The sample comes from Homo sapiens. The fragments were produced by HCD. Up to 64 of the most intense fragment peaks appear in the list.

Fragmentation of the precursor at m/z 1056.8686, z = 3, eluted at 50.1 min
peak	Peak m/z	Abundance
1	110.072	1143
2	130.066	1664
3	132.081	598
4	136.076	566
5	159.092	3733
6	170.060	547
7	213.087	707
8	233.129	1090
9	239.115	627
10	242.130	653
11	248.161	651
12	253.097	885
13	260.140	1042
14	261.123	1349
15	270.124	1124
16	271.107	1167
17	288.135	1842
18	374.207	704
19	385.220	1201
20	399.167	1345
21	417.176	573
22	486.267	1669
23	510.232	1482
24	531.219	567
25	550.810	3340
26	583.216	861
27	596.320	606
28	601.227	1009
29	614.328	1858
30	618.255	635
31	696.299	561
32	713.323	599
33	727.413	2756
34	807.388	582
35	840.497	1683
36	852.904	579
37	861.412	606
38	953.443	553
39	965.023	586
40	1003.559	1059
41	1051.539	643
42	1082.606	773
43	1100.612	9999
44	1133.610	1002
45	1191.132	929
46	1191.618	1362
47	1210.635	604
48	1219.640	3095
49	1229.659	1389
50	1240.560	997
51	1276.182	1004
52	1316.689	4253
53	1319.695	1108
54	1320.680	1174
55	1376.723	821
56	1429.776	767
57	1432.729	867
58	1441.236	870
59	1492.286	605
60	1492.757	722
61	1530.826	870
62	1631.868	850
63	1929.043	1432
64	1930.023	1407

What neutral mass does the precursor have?
The m/z less the proton mass (1.00728), all multiplied by 3, is 3167.584 Da.

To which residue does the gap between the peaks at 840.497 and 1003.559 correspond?
gap=163.062; residue=tyrosine (Y); residue mass=163.063

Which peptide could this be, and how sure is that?
1. WTENSLGN[Deamidated]SLHPTVTTISEPYIIQTHTK 99%

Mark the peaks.
110.072 Imm-H | 136.076 Imm-Y | 159.092 Imm-W | 233.129 internal-PY-CO | 239.115 internal-TH | 248.161 y2 | 260.140 a2 | 261.123 internal-PY | 270.124 b2-H2O | 288.135 b2 | 374.207 internal-PYI | 385.220 y3 | 399.167 b3-H2O | 417.176 b3 | 486.267 y4 | 531.219 b4 | 550.810 y9++ | 596.320 y5-H2O | 601.227 b5-NH3 | 614.328 y5 | 618.255 b5 | 713.323 b6-H2O | 727.413 y6 | 840.497 y7 | 861.412 b16-H2O++ | 965.023 y17++ | 1003.559 y8 | 1082.606 y9-H2O | 1100.612 y9 | 1133.610 y20++ | 1191.132 y21++ | 1210.635 y22-H2O++ | 1219.640 y22++ | 1229.659 y10 | 1240.560 b11 | 1276.182 y23++ | 1316.689 y11 | 1319.695 y24++ | 1376.723 y25++ | 1429.776 y12 | 1432.729 y26-NH3++ | 1441.236 y26++ | 1530.826 y13 | 1631.868 y14 | 1929.043 y17

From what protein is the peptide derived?
Leucine-rich repeat-containing protein 4 (LRRC4, Q9HBW1), residues 618 to 645.

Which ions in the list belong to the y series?
y2, y3, y4, y5, y6, y7, y8, y9, y10, y11, y12, y13, y14, y17, y20, y21, y22, y23, y24, y25 and y26.

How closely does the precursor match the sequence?
With a calculated m/z of 1056.8664, the error comes to +2.0 ppm.